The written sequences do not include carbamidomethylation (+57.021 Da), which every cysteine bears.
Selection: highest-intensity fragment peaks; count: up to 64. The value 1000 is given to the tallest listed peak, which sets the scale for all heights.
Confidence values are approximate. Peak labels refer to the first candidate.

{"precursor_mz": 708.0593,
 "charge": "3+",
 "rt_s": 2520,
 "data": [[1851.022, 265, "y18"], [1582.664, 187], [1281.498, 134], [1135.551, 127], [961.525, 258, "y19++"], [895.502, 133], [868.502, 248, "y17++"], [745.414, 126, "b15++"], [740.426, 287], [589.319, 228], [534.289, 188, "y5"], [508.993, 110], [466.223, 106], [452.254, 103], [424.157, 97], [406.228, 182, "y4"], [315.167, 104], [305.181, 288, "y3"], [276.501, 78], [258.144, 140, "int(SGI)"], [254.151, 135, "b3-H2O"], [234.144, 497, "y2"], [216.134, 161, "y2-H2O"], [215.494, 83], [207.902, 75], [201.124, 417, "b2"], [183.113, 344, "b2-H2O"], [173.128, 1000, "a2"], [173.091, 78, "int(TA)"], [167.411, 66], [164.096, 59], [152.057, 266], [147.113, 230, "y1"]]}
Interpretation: VTADSGIHARPATVLVQTASK (prob. 0.90)
Molecular formula: C91H156N28O30 | Monoisotopic mass: 2121.1542 Da | Neutral mass: 2121.156 Da

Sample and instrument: Recorded for this sample: organism: Bacillus sp. Proteolysis was carried out with trypsin.